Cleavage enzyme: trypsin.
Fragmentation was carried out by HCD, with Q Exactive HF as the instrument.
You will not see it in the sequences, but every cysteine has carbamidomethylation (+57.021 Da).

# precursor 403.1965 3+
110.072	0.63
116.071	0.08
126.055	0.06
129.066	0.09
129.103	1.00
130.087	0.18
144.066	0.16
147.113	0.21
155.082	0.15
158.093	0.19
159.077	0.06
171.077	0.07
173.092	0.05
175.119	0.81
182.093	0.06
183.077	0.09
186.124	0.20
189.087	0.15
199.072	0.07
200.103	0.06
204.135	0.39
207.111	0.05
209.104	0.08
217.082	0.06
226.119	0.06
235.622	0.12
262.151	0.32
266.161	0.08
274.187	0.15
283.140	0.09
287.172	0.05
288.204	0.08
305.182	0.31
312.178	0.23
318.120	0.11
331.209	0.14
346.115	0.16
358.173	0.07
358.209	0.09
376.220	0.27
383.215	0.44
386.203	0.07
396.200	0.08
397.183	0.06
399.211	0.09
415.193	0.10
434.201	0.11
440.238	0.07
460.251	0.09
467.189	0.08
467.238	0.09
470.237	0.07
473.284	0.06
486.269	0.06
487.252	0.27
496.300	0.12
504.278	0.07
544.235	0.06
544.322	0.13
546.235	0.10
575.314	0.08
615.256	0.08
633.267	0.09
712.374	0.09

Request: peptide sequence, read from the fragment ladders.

Charge 3+ and m/z 403.1965 put the neutral mass of the precursor at 1206.568 Da.

y ions read from the C-terminal end; the starting point is water plus a proton (19.018):
y1 147.113: +128.095 = K
y2 204.135: +57.022 = G
y3 305.182: +101.047 = T
y4 376.220: +71.038 = A
y5 504.278: +128.058 = Q
y6 575.314: +71.036 = A
From the last y ion up to MH+: 632.26 = a stretch that the mass alone does not identify

b ladder (N-terminus first), start = proton (1.007):
b ion 415.193: +414.186 = a stretch that the mass alone does not identify
b ion 546.235: +131.042 = M
b ion 633.267: +87.032 = S

That gives (414.186 Da)MSAQATGK; these steps do not settle the rest.

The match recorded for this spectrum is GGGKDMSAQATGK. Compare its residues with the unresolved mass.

- GGGKD: calculated 414.186, observed 414.186
The whole peptide comes to 1206.566 Da, against 1206.568 measured.

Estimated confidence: 99%
Peak assignments: y1-H2O+ at 129.10 | y1-NH3+ at 130.09 | y1+ at 147.11 | y2-H2O+ at 186.12 | y2+ at 204.14 | b4-NH3+ at 283.14 | y3-H2O+ at 287.17 | y3+ at 305.18 | internal-GGKD at 358.17 | y4-H2O+ at 358.21 | y4+ at 376.22 | b5-H2O+ at 397.18 | b5+ at 415.19 | y5-H2O+ at 486.27 | y5-NH3+ at 487.25 | y5+ at 504.28 | b6+ at 546.24 | y6+ at 575.31 | b7-H2O+ at 615.26 | b7+ at 633.27